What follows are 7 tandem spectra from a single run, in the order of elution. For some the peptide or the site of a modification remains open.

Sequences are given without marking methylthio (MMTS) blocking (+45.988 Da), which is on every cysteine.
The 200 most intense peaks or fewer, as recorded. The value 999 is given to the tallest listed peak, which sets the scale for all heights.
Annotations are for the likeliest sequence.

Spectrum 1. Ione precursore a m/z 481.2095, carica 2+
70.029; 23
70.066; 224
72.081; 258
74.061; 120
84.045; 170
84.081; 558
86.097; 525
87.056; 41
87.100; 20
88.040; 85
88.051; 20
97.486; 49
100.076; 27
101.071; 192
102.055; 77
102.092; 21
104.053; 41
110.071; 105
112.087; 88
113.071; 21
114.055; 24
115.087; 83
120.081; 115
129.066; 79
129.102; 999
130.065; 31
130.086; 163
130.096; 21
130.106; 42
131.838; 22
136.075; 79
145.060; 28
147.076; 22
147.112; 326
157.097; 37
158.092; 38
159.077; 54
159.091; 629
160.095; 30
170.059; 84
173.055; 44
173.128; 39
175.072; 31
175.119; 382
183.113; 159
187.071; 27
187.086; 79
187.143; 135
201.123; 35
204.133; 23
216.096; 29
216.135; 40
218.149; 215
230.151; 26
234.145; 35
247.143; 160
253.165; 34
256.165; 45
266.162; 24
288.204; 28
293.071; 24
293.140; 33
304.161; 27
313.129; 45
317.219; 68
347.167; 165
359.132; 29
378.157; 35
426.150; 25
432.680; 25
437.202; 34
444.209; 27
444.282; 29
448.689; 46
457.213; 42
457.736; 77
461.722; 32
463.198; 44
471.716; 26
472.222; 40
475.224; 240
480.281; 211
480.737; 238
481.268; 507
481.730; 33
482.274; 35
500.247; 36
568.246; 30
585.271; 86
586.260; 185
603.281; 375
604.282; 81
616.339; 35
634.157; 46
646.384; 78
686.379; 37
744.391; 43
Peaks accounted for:
175.119,y1+ +R
347.167,y3+ +GD
475.224,y4+ +Q
603.281,y5+ +Q
173.055,b2+ +DG
359.132,b3+ +W
158.092,y1-NH3+
457.213,y4-H2O+
585.271,y5-H2O+
586.260,y5-NH3+
293.140,y5-H2O++
88.040,a1+
145.060,a2+
84.045,imm(Q-NH3)
101.071,imm(Q)
112.087,imm(R-NH3)
159.091,imm(W)
160.095,imm(W) M+1
604.282,y5+ M+1
Call: DGWQQGDR - likely, 75% or none of these - long shot, 25%
Observed mass: 960.404 Da

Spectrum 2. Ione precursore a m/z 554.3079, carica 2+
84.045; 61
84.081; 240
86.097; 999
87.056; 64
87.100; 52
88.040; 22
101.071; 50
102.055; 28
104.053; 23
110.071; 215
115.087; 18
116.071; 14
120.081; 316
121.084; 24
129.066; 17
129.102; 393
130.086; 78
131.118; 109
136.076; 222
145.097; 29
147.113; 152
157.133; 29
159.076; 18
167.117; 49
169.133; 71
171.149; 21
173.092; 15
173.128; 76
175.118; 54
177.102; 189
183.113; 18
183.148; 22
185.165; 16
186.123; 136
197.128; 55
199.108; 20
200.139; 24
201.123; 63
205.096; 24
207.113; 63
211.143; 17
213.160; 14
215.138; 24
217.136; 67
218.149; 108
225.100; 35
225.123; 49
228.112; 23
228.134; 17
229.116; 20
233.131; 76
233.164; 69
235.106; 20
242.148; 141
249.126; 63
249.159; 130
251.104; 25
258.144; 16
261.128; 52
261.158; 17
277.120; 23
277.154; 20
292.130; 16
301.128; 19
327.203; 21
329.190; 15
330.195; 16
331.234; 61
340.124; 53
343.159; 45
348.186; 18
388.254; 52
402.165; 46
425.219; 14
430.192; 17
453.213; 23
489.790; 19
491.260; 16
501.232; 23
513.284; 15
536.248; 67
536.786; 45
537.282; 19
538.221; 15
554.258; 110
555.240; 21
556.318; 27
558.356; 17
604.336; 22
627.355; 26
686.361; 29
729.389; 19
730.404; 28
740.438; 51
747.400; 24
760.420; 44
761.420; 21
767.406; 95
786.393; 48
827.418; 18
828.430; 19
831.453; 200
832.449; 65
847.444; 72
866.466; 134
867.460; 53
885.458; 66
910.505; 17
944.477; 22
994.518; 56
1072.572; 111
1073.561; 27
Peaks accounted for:
175.118,y1+ +R
491.260,y4+ +QTS
604.336,y5+ +I
767.406,y6+ +Y
866.466,y7+ +V
994.518,y8+ +Q
242.148,b2+ +LQ
425.219,y7-NH3++
225.123,b2-NH3+
84.045,imm(Q-NH3)
86.097,imm(L/I)
101.071,imm(Q)
136.076,imm(Y)
87.100,imm(L/I) M+1
Call: LQVYIQTSR - likely, 65% or none of these - long shot, 35%
Observed mass: 1106.601 Da

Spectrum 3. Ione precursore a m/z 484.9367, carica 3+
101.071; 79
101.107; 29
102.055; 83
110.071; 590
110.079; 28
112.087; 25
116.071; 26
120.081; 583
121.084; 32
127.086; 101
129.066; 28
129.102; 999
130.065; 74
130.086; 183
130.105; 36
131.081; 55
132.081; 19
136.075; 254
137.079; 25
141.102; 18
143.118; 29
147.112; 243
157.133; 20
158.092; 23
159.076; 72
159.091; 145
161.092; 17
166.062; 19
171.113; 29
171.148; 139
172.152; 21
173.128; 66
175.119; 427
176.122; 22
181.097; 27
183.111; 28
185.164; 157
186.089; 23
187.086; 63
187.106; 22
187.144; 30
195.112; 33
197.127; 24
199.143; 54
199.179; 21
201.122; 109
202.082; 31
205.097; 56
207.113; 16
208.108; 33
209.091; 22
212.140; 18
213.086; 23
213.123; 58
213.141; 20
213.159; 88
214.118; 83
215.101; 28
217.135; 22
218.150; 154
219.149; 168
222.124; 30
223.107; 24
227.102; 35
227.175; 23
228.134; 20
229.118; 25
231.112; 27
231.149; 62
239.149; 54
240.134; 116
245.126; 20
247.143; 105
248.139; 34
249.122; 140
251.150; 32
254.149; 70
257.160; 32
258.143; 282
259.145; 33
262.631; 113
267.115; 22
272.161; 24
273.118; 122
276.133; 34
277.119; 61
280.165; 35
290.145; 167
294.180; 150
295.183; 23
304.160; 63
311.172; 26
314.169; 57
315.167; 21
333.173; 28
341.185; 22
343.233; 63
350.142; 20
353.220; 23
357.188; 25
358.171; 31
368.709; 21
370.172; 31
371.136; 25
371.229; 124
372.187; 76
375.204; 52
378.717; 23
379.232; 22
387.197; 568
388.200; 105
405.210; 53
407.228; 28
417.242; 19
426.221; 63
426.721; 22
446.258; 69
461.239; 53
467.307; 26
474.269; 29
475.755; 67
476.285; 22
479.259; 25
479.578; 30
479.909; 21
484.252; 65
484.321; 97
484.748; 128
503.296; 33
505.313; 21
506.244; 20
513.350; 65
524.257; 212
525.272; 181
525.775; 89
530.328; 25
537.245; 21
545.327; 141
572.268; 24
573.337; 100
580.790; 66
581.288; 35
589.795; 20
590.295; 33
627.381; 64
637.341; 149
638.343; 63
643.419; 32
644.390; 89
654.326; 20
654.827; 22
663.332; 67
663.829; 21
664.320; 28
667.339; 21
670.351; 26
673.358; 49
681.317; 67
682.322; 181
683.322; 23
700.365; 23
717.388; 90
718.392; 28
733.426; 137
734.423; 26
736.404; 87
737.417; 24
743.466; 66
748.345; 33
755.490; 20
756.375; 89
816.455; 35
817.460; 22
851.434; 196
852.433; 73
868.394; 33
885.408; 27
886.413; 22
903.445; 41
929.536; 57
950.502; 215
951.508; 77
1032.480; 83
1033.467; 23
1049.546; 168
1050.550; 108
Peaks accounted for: none made
Call: not identified
Observed mass: 1451.788 Da

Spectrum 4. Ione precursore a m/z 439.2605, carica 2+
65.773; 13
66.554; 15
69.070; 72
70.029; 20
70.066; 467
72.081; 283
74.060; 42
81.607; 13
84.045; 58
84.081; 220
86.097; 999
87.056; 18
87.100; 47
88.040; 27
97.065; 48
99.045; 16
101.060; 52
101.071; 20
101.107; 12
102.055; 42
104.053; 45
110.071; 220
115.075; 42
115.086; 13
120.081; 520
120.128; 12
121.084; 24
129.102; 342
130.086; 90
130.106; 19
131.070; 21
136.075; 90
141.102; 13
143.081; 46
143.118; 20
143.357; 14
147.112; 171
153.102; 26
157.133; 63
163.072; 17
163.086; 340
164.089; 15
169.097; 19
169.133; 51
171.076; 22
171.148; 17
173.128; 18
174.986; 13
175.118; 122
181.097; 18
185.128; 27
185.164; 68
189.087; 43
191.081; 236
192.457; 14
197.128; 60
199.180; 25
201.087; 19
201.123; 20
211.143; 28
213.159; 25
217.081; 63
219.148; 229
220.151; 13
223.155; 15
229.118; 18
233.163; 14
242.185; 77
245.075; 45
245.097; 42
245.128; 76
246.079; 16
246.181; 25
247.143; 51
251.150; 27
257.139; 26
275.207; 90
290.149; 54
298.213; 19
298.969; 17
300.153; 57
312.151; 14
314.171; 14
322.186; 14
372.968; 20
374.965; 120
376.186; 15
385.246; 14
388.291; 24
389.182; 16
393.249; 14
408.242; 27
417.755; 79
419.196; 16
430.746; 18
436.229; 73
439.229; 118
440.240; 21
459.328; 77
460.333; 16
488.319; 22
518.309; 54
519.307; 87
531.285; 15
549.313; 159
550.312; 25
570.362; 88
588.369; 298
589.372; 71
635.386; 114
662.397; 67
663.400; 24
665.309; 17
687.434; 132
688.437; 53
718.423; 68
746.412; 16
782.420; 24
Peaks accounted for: none made
Call: unassigned
Observed mass: 876.506 Da

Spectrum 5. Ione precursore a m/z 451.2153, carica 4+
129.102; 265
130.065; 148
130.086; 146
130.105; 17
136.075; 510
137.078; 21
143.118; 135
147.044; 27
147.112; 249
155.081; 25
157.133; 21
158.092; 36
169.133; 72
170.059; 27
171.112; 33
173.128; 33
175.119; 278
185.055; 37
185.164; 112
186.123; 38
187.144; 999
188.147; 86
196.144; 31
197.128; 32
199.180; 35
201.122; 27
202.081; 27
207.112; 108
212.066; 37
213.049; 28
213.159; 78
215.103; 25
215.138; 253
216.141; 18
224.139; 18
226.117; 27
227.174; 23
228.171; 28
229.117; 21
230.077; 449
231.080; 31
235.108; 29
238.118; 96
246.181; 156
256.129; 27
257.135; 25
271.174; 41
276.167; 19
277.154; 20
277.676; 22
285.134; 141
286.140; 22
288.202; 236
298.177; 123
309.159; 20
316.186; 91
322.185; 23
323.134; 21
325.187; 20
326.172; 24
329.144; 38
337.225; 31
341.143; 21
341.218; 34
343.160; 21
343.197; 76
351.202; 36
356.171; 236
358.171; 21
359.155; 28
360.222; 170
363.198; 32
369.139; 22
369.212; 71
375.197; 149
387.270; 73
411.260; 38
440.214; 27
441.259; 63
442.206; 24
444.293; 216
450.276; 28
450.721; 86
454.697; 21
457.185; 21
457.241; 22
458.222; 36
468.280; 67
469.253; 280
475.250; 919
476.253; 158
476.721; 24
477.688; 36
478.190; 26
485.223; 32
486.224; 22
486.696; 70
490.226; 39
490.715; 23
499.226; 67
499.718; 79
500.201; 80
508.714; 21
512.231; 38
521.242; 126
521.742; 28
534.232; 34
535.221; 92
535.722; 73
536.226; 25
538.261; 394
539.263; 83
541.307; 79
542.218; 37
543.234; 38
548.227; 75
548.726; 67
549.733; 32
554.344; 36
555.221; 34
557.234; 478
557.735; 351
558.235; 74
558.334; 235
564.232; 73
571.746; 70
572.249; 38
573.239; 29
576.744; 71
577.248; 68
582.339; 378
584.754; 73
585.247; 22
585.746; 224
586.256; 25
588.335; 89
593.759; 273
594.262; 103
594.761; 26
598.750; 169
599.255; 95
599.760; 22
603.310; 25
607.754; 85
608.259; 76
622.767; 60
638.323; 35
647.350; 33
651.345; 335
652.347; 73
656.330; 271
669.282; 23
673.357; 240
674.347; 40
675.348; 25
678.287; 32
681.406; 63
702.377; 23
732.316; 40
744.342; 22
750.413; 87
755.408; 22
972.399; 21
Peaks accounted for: none made
Call: no peptide assigned
Observed mass: 1800.832 Da

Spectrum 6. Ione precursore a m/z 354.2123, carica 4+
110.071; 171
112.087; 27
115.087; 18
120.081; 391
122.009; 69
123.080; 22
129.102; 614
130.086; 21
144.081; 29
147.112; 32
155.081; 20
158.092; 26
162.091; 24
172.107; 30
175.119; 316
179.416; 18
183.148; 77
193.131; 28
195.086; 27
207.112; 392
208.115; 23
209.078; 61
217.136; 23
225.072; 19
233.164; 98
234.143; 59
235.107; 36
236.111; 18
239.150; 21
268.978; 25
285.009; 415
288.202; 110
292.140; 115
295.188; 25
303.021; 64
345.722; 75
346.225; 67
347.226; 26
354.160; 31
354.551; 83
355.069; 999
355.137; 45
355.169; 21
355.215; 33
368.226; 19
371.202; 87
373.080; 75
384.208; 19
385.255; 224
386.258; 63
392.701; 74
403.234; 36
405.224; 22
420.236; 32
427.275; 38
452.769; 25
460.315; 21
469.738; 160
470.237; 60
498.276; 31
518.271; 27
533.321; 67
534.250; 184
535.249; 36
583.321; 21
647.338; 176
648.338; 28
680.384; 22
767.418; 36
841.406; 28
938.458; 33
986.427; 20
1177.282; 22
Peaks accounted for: none made
Call: none found
Observed mass: 1412.820 Da

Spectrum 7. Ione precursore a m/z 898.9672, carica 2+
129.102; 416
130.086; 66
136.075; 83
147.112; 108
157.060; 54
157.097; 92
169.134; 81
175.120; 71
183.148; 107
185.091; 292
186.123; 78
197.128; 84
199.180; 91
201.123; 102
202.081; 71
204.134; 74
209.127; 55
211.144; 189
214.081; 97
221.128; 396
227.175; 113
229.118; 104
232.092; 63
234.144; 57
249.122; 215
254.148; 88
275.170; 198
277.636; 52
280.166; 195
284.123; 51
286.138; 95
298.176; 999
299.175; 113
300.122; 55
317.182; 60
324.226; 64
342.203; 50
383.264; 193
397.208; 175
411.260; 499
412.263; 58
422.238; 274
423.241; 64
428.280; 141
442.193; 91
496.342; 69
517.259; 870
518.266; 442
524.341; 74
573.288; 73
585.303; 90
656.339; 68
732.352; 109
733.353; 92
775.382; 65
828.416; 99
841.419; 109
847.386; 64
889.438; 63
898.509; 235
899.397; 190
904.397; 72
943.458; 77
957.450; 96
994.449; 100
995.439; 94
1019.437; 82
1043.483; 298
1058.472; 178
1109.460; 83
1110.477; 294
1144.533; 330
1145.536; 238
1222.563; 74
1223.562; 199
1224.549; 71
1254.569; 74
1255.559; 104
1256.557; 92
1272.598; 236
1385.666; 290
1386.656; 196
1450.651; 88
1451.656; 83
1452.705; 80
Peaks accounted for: none made
Call: unidentified
Observed mass: 1795.920 Da

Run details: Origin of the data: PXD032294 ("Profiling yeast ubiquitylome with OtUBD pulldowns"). The sample was sourced from Saccharomyces cerevisiae. Conditions of this sample: material: whole cell lysate, affinity pulldown eluate; medium: YPD; time: mid-exponential phase. Proteins were subjected to digestion with trypsin. Spectrometer: Q Exactive.